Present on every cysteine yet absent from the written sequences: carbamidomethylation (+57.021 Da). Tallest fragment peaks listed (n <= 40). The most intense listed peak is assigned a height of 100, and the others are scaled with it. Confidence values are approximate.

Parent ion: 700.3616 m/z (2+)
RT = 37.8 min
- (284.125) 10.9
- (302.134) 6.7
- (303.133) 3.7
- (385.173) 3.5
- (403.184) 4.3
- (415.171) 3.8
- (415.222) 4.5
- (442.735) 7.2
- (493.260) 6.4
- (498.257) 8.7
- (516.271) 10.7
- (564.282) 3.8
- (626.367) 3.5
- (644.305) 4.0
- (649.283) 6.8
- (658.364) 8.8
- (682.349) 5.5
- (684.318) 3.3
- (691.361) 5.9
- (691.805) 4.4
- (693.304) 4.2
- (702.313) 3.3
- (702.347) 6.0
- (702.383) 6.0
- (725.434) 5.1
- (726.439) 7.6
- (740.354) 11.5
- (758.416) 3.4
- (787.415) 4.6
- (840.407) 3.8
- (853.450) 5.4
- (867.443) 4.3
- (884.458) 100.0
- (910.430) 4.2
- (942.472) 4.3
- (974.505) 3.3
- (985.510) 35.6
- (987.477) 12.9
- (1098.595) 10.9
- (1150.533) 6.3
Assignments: y5 at 658.364, y6 +E at 787.415, y7 +P at 884.458, y7^2 at 442.735, y8 +T at 985.510, y8^2 at 493.260, y9 +L at 1098.595, b3 +DSV at 302.134, b4 +L at 415.222, b5 +T at 516.271, y7-17 at 867.443, b3-18 at 284.125, b5-18 at 498.257, parent-18^2 at 691.361
Peptide: DSVLTPEQQINR, highly likely
Calculated monoisotopic mass: 1398.7103 Da
Explained intensity: 63%
Cleavages seen: 5 of 11
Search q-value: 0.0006
Observed mass: 1398.709 Da

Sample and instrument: The sample was obtained from Adineta vaga. The sample: material: whole animal soluble protein extract. Proteins were proteolysed with trypsin. Data were collected on timsTOF Pro.